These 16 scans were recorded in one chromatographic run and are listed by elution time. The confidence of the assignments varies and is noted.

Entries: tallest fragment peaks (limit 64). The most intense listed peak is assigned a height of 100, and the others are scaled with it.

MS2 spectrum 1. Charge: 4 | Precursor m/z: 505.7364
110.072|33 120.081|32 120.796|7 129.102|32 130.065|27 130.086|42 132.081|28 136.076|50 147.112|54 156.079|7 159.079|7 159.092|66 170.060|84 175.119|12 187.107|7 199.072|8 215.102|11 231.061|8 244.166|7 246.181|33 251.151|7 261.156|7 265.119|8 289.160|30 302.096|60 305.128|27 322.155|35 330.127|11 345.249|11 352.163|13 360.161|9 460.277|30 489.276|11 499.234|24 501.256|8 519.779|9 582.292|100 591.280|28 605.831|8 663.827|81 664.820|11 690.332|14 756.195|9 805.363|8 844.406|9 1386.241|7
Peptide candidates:
- VDHLKDNPFDM[Oxidation]DDDVVK at M+2 - very strong
Modified residues: oxidation on M11 | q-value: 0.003 | Neutral mass: 2018.916 Da (M+2 peak)
Annotation: y1 at 147.112, y1-NH3 at 130.086, y2 at 246.181, imm(H) at 110.072, y1-H2O at 129.102, imm(F) at 120.081, y4 at 460.277, b10²⁺ at 591.280, y6 at 690.332, b3 at 352.163, b2 at 215.102, y3 at 345.249, DDV internal at 330.127, a2 at 187.107

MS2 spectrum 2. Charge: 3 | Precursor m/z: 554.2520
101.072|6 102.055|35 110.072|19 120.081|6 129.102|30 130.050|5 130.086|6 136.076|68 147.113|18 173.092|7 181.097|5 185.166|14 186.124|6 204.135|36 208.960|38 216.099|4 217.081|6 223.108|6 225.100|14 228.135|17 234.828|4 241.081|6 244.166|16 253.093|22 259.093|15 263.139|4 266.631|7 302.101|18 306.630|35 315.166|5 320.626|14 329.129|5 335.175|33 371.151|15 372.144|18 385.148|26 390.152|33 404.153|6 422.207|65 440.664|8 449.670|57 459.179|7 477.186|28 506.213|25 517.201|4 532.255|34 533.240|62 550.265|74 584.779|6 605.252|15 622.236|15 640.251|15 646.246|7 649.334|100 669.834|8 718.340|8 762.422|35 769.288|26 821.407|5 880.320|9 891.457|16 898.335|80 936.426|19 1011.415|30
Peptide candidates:
- DHHSYEELVQSMGK at M+1 - very strong
Modified residues: none | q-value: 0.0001 | Neutral mass: 1659.734 Da (M+1 peak)
Annotation: y6 at 649.334, b7 at 898.335, y5 at 550.265, imm(Y) at 136.076, y4 at 422.207, y5-NH3 at 533.240, b7²⁺ at 449.670, y2 at 204.135, imm(E) at 102.055, y7 at 762.422, y5-H2O at 532.255, b3 at 390.152, y3 at 335.175, b8 at 1011.415, y1-H2O at 129.102, b4 at 477.186, b6²⁺ at 385.148, b6 at 769.288, b8²⁺ at 506.213, b2 at 253.093, imm(H) at 110.072, b3-H2O at 372.144, y1 at 147.113, VQ internal at 228.135, y8 at 891.457, b5-H2O at 622.236, EE internal at 259.093, b5 at 640.251, b5²⁺ at 320.626, a2 at 225.100, b7-H2O at 880.320, b7-H2O²⁺ at 440.664, y5-H2O²⁺ at 266.631, b4-H2O at 459.179, y2-H2O at 186.124, imm(Q) at 101.072, EE-H2O internal at 241.081, y1-NH3 at 130.086, VQS internal at 315.166, QS internal at 216.099, HSYE internal at 517.201

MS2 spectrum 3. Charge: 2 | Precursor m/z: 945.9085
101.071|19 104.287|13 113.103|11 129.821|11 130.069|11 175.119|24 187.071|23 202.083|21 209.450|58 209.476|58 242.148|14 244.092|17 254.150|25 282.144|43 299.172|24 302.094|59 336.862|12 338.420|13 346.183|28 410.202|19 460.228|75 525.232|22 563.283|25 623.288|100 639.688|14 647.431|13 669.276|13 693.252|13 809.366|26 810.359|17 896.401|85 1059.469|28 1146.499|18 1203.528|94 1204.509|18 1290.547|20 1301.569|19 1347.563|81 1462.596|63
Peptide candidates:
- EGLQDGSGSYSWYNGNR at M+1 - very strong
Modified residues: none | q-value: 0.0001 | Neutral mass: 1889.802 Da (M+1 peak)
Annotation: y5 at 623.288, y10 at 1203.528, y7 at 896.401, y12 at 1347.563, y4 at 460.228, y13 at 1462.596, b3-H2O at 282.144, y3 at 346.183, y8 at 1059.469, y6 at 809.366, y1 at 175.119, GLQ internal at 299.172, b2 at 187.071, b5-H2O at 525.232, GSG internal at 202.083, y11 at 1290.547, b4-H2O at 410.202, imm(Q) at 101.071, y9 at 1146.499, QD internal at 244.092, LQ internal at 242.148, b7-H2O at 669.276

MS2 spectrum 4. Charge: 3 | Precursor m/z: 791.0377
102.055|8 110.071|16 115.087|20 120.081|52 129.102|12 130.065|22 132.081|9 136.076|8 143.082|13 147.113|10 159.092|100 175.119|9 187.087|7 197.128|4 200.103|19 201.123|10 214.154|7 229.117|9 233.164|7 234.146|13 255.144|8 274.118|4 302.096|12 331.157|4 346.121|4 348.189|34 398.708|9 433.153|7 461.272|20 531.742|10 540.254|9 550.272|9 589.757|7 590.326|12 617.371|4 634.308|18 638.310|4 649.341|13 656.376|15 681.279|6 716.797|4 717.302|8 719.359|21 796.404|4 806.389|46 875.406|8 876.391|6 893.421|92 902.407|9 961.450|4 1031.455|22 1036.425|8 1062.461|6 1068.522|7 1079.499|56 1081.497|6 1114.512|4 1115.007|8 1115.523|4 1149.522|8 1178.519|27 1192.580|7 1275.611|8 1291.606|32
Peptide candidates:
- AAGMDNDKVEFLWSSEEINSK at M+1 - very strong
Modified residues: none | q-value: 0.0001 | From protein: Tyrosine--tRNA ligase 1, cytoplasmic (At2g33840, Q8S9J2) | Neutral mass: 2370.091 Da (M+1 peak)
Annotation: imm(W) at 159.092, y8 at 893.421, y9 at 1079.499, imm(F) at 120.081, y7 at 806.389, y3 at 348.189, b12 at 1291.606, b11 at 1178.519, b10 at 1031.455, y6 at 719.359, y4 at 461.272, a2 at 115.087, b3 at 200.103, y2 at 234.146, b2 at 143.082, y1-H2O at 129.102, y1 at 147.113, y9-NH3²⁺ at 531.742, VE-CO internal at 201.123, y9²⁺ at 540.254, VE internal at 229.117, b9 at 902.407, y19²⁺ iso1 at 1115.007, imm(E) at 102.055, y8-H2O at 875.406, SSEE internal at 433.153, y10 at 1192.580, b11²⁺ at 589.757, y8-NH3 at 876.391, y9-NH3 at 1062.461, y3-NH3 at 331.157, WS internal at 274.118, y19²⁺ at 1114.512

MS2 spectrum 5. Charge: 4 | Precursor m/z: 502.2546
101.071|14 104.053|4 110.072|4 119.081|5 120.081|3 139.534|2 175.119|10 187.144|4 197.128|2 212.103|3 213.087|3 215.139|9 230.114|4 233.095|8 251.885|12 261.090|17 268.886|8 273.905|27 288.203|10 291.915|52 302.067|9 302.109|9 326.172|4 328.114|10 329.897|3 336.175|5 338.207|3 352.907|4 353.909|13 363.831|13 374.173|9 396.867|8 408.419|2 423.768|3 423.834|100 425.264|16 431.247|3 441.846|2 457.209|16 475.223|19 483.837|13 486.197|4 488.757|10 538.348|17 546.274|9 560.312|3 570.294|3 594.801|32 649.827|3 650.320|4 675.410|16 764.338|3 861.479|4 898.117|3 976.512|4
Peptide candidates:
- MELTITQPDDWHLHLR at M+1 - very strong
Modified residues: none | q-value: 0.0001 | From protein: Dihydroorotase, mitochondrial (PYR4, O04904) | Neutral mass: 2004.989 Da (M+1 peak)
Annotation: y9²⁺ at 594.801, b4 at 475.223, y4 at 538.348, b2 at 261.090, b4-H2O at 457.209, y5 at 675.410, y3 at 425.264, imm(Q) at 101.071, y1 at 175.119, y7²⁺ at 488.757, PDD internal at 328.114, y2 at 288.203, b3 at 374.173, LT internal at 215.139, y8²⁺ at 546.274, a2 at 233.095, y9³⁺ at 396.867, y7 at 976.512, y6 at 861.479, TQ internal at 230.114, imm(M) at 104.053, y10-NH3²⁺ at 650.320, LT-CO internal at 187.144, imm(H) at 110.072, y7³⁺ at 326.172, PD internal at 213.087, TQ-H2O internal at 212.103, y6²⁺ at 431.247, y5²⁺ at 338.207, PDDWHL internal at 764.338, b5-H2O at 570.294, y10-H2O²⁺ at 649.827, LT-H2O internal at 197.128

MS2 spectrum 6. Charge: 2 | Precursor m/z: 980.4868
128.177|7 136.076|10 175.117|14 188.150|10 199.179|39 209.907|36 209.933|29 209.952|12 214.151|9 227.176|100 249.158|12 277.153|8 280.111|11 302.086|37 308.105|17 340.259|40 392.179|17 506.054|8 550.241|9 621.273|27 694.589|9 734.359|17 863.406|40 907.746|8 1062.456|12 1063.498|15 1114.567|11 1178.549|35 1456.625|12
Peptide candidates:
- LLLYDYDTVELANM[Oxidation]NR at M+1 - very strong
Modified residues: oxidation on M14 | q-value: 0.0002 | Neutral mass: 1958.959 Da (M+1 peak)
Annotation: b2 at 227.176, b3 at 340.259, y7 at 863.406, a2 at 199.179, y10 at 1178.549, y5 at 621.273, y6 at 734.359, LYD internal at 392.179, y1 at 175.117, LY-CO internal at 249.158, y12 at 1456.625, imm(Y) at 136.076, y4 at 550.241, LY internal at 277.153

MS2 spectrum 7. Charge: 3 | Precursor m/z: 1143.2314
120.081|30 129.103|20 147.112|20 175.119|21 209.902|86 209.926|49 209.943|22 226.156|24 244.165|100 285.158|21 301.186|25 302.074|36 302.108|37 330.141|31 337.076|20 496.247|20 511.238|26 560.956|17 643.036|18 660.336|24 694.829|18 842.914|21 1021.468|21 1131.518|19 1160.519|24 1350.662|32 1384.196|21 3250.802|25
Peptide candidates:
- GINFDLPHVIEDAPSHPGIEHVGGDM[Oxidation]FVSVPK at M+1 - weak
Neutral mass: 3426.672 Da (M+1 peak)
Annotation: y2 at 244.165, b12 at 1350.662, imm(F) at 120.081, y2-H2O at 226.156, b6 at 660.336, y26²⁺ at 1384.196, b3 at 285.158, y16²⁺ at 842.914, y1-H2O at 129.103, y1 at 147.112

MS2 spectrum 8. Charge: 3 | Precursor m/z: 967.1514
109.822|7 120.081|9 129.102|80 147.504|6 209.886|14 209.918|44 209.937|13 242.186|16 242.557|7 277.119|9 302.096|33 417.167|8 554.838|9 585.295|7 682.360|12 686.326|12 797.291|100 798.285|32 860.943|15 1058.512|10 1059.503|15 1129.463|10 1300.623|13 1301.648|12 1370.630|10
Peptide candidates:
- KIPDDGTGGLDSVDLIELNDFGNNHIK at M+3 - weak
Neutral mass: 2898.432 Da (M+3 peak)
Annotation: y1-H2O at 129.102, b2 at 242.186, y11 at 1300.623, y6 at 682.360, y9 at 1058.512, b14 at 1370.630, imm(F) at 120.081

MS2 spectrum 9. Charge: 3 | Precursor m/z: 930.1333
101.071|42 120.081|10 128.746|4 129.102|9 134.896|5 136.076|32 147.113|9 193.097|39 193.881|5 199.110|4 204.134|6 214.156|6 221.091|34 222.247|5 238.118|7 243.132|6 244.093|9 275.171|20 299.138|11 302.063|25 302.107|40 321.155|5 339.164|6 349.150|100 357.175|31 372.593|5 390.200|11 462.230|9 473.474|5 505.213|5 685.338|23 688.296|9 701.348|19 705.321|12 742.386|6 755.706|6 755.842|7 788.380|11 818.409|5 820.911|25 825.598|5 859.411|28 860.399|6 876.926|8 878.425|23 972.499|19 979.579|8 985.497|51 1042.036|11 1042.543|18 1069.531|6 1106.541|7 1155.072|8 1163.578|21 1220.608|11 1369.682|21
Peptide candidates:
- GYQINEILTN[Deamidated]GTLPYHIASPVDDAGK at M+1 - strong
Modified residues: deamidation on N10 | Neutral mass: 2787.378 Da (M+1 peak)
Annotation: b3 at 349.150, y19²⁺ at 985.497, imm(Q) at 101.071, a2 at 193.097, b2 at 221.091, imm(Y) at 136.076, INE internal at 357.175, y9 at 859.411, y16²⁺ at 820.911, y13²⁺ at 685.338, y17²⁺ at 878.425, y13 at 1369.682, y22²⁺ at 1163.578, y3 at 275.171, y7 at 701.348, y10 at 972.499, y20²⁺ iso1 at 1042.543, b6 at 705.321, y4 at 390.200, y20²⁺ at 1042.036, y8 at 788.380, y1 at 147.113, y1-H2O at 129.102, NE internal at 244.093, b6-NH3 at 688.296, b4 at 462.230, y22-NH3²⁺ at 1155.072, y21²⁺ at 1106.541, y2 at 204.134, INE-H2O internal at 339.164, EI internal at 243.132, b7 at 818.409, a3 at 321.155

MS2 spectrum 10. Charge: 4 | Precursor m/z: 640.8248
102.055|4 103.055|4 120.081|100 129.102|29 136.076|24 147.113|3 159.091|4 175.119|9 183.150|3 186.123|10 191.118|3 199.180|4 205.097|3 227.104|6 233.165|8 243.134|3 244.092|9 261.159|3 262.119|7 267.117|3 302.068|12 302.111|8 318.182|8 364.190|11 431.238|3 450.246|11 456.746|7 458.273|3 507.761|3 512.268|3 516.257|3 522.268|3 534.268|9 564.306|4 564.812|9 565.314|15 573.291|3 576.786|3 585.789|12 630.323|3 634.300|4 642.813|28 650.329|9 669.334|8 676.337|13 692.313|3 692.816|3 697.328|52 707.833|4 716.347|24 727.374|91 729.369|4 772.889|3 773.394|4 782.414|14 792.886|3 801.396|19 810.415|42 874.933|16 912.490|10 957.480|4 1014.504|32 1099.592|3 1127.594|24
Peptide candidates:
- RFETYIFGLFNEEGKPGPTAER at M+2 - very strong
Modified residues: none | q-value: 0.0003 | Neutral mass: 2559.270 Da (M+2 peak)
Annotation: imm(F) at 120.081, y7 at 727.374, b5 at 697.328, b6 at 810.415, b8 at 1014.504, y12²⁺ at 642.813, imm(Y) at 136.076, y13²⁺ at 716.347, b9 at 1127.594, y15²⁺ at 801.396, y16²⁺ at 874.933, b9²⁺ iso2 at 565.314, y11²⁺ at 585.789, y7²⁺ at 364.190, GK internal at 186.123, y9 at 912.490, b4 at 534.268, y1 at 175.119, b9²⁺ iso1 at 564.812, NE internal at 244.092, IFG internal at 318.182, IF-CO internal at 233.165, a5 at 669.334, y9²⁺ at 456.746, FN internal at 262.119, b9²⁺ at 564.306, y14²⁺ iso1 at 773.394, b7 at 957.480, y13-NH3²⁺ at 707.833, y12-NH3²⁺ at 634.300, imm(E) at 102.055, b4-H2O at 516.257, FG internal at 205.097, a9 at 1099.592, y6 at 630.323, y14²⁺ at 772.889, IF internal at 261.159, y15-NH3²⁺ at 792.886, y10-H2O²⁺ at 512.268, y11-H2O²⁺ at 576.786, y5 at 573.291, b8²⁺ at 507.761

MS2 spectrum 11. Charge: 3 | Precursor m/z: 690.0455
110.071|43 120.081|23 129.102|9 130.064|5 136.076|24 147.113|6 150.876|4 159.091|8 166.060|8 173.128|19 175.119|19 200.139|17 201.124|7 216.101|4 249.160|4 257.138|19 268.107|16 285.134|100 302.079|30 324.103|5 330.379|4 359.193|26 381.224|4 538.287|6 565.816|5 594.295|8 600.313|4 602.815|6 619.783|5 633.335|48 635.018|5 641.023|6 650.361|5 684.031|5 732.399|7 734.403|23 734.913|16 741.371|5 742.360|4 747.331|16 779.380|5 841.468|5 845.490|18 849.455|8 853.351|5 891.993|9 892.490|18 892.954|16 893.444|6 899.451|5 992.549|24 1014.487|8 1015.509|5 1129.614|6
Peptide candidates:
- FHTTLPAGIHFLVPFVDR at M+1 - very strong
Modified residues: none | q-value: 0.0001 | Neutral mass: 2067.115 Da (M+1 peak)
Annotation: b2 at 285.134, y5 at 633.335, imm(H) at 110.071, y8 at 992.549, y13²⁺ at 734.403, imm(F) at 120.081, a2 at 257.138, y1 at 175.119, y16²⁺ iso1 at 892.490, y7 at 845.490, y16²⁺ at 891.993, y6 at 732.399, y9 at 1129.614, b10²⁺ at 538.287, b11-H2O²⁺ at 602.815, y15²⁺ at 841.468, prec-NH3³⁺ at 684.031, y11²⁺ at 650.361, b5 at 600.313

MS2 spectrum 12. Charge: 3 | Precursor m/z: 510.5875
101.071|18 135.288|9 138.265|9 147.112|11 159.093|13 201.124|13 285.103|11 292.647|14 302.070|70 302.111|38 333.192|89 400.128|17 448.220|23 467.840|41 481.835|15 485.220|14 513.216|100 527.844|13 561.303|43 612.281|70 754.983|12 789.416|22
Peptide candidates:
- M[Oxidation]HDLVQDILDWK at M+1 - very strong
Modified residues: oxidation on M1 | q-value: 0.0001 | Neutral mass: 1528.741 Da (M+1 peak)
Annotation: b4 at 513.216, y2 at 333.192, b5 at 612.281, y4 at 561.303, DW internal at 302.111, y3 at 448.220, y6 at 789.416, imm(Q) at 101.071, b3 at 400.128, a4 at 485.220, imm(W) at 159.093, y1 at 147.112, b2 at 285.103

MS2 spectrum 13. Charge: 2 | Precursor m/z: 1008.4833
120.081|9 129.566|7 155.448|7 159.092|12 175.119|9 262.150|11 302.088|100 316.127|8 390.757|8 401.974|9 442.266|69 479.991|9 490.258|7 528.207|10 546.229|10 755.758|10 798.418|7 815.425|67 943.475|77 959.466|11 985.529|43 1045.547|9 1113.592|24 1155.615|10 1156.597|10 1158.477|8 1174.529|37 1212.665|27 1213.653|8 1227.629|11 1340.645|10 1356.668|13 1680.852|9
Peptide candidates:
- ETWEIEAVM[Oxidation]AGGPWPPTK at M+1 - weak
- ETWEIEAVMAGGPW[Oxidation]PPTK at M+1 - very weak
Neutral mass: 2014.952 Da (M+1 peak)
Annotation, taking the likeliest candidate: y17²⁺ at 943.475, y4 at 442.266, y13 at 1356.668, imm(W) at 159.092, y12 at 1227.629, b4-H2O at 528.207, y11 at 1156.597, b4 at 546.229

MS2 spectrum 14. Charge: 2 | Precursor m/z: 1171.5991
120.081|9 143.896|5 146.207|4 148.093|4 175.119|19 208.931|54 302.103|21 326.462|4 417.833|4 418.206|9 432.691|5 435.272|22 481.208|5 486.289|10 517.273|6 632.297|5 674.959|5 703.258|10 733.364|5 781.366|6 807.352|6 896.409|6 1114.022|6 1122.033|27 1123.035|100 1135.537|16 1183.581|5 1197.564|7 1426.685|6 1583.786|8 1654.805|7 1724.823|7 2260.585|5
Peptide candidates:
- AAFGLGVAATALNSSLYTVDGGER at M+2 - strong
Modified residues: none | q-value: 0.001 | Neutral mass: 2341.184 Da (M+2 peak)
Annotation: y1 at 175.119, imm(F) at 120.081, y4 at 418.206, y17 at 1724.823, y8 at 896.409, b6 at 517.273, y11 at 1183.581, y6 at 632.297

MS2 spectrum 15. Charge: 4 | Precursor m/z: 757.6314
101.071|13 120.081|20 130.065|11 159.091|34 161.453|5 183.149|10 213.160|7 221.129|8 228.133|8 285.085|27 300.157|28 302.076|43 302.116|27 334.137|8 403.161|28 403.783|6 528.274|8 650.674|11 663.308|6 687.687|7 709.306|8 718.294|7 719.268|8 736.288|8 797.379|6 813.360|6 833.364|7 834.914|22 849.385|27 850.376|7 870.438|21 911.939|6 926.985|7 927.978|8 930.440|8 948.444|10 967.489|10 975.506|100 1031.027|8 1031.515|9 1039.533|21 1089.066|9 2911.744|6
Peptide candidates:
- WDTFGELVQPLASVRPWMVTQGNHEK at M+2 - strong
Modified residues: none | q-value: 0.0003 | From protein: Purple acid phosphatase 18 (PAP18, Q9LJU7) | Neutral mass: 3026.496 Da (M+2 peak)
Annotation: y17²⁺ at 975.506, imm(W) at 159.091, GEL internal at 300.157, b3 at 403.161, b2 at 302.116, b7 at 849.385, y14²⁺ at 834.914, y15²⁺ at 870.438, y18²⁺ at 1039.533, imm(F) at 120.081, imm(Q) at 101.071, y17³⁺ at 650.674, b8 at 948.444, y19²⁺ at 1089.066, y18-NH3²⁺ at 1031.027, VQ internal at 228.133, b6 at 736.288, FGE internal at 334.137, b8-H2O at 930.440, LV internal at 213.160, b6-H2O at 718.294, y16²⁺ at 926.985

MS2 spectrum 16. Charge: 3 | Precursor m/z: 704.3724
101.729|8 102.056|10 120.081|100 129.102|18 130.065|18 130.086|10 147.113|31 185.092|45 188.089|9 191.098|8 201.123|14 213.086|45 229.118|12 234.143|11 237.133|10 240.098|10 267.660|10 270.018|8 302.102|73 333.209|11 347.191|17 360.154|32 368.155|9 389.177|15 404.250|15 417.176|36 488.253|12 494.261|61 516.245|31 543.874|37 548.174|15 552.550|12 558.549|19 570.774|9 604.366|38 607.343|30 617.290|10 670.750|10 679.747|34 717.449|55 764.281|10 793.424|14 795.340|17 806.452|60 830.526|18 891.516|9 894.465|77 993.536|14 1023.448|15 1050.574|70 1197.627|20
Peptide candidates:
- VHNWEEVEQQILSLAVSK at M+2 - very strong
Modified residues: none | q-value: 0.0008 | Neutral mass: 2110.095 Da (M+2 peak)
Annotation: y7 at 717.449, y6 at 604.366, y1 at 147.113, y8 at 830.526, y1-H2O at 129.102, b6 at 795.340, y4 at 404.250, b8 at 1023.448, y2 at 234.143, y3 at 333.209, y1-NH3 at 130.086, b2 at 237.133, imm(E) at 102.056

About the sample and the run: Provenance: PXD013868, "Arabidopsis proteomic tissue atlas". Sample source (organism): Arabidopsis thaliana. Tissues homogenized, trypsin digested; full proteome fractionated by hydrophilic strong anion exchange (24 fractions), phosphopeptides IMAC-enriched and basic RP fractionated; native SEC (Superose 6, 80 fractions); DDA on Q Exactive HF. Sample details: strain: Columbia-0; genotype: wild type. The proteins were cleaved with trypsin. Fragmentation: HCD; instrument: Q Exactive HF.